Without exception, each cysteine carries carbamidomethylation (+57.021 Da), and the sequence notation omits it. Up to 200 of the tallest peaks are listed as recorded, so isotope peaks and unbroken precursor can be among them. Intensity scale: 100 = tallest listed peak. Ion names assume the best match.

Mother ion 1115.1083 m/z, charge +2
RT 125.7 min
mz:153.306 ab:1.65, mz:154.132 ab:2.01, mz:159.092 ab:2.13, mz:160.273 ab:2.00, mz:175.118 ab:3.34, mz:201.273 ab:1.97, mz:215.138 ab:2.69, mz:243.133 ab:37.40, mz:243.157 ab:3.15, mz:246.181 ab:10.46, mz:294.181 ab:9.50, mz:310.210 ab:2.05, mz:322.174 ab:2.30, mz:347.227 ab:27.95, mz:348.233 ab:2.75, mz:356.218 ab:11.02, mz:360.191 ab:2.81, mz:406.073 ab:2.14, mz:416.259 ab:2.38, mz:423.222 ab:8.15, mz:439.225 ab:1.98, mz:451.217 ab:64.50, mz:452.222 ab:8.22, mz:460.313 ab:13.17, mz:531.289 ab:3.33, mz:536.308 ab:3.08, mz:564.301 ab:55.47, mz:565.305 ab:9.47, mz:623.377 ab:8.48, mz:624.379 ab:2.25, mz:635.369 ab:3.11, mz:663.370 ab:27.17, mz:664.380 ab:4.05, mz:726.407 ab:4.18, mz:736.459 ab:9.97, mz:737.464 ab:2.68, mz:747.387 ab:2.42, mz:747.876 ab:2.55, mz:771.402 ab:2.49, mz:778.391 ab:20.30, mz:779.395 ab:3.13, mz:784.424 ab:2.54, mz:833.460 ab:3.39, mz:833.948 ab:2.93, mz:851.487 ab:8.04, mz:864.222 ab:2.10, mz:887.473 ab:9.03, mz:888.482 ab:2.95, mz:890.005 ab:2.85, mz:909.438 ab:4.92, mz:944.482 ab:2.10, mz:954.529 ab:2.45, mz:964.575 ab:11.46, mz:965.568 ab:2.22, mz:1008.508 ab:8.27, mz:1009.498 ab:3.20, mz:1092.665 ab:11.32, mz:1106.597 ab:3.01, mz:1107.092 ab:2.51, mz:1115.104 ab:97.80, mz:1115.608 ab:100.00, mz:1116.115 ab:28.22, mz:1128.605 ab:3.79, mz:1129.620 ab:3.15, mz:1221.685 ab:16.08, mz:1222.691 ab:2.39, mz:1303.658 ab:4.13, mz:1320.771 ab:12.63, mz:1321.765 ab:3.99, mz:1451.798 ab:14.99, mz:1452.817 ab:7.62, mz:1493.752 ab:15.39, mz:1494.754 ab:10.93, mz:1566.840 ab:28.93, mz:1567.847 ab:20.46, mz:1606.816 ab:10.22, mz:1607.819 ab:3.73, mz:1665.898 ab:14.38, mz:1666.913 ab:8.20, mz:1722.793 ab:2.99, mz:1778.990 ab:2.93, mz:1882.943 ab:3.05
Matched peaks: y2 +VK 246.181, y3 +T 347.227, y4 +I 460.313, y5 +Y 623.377, y6 +L 736.459, y7 +D 851.487, y8 +L 964.575, y9 +K 1092.665, y10 +E 1221.685, y11 +V 1320.771, y12 +M 1451.798, y12++ 726.407, y13 +D 1566.840, y14 +V 1665.898, y14++ 833.460, y15 +L 1778.990, y15++ 890.005, y16++ +E 954.529, b3 +(-17.03)-QPL 322.174, b4 +E 451.217, b5 +L 564.301, b6 +V 663.370, b7 +D 778.391, b8 +M 909.438, b9 +V 1008.508, b13 1493.752, b13++ 747.387, b14 +L 1606.816, a3 294.181, a4 423.222, a5 536.308, precursor-NH3++ 1106.597, precursor++ 1115.104, internal IT 215.138, internal LE 243.133, internal LEL 356.218, y3 isotope 348.233, b4 isotope 452.222, b5 isotope 565.305, y5 isotope 624.379, b6 isotope 664.380, y6 isotope 737.464, b7 isotope 779.395, precursor-NH3++ isotope 1107.092, precursor++ isotope 1115.608, precursor++ 2nd isotope 1116.115, y10 isotope 1222.691, y11 isotope 1321.765, b13 isotope 1494.754, y13 isotope 1567.847, b14 isotope 1607.819, y14 isotope 1666.913
Ranked matches:
- (-17.03)-QPLELVDMVEKLDLYITVK (99%)
PTMs: cyclisation to pyroglutamate on the N-terminus | Formula: C103H169N21O31S | Monoisotopic mass: 2228.2014 Da | Error: +0.3 ppm | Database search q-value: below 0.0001 | From protein: Small ribosomal subunit protein uS9 (rpsI, P0A7X5) | Residues whose order the peaks leave open: Q1-L3, V18-K19

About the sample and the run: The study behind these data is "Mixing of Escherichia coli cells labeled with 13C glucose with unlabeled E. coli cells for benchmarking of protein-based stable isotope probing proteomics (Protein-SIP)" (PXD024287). The sample material stems from Escherichia coli. Benchmark for protein-based stable isotope probing (Protein-SIP) algorithms. Escherichia coli was grown to near-complete labeling on M9 glucose in which 1% or 10% of the glucose was single-carbon (13C2) or fully labeled (13C1-6) 13C glucose, in triplicate cultures. Labeled cells were then mixed with unlabeled cells at fixed ratios (50% to 99% unlabeled) to test quantification of partial labeling. Sample conditions: strain: K-12; material: cell pellet; medium: M9 minimal medium with glucose. The protease here was trypsin. Setup: Q Exactive Plus, HCD.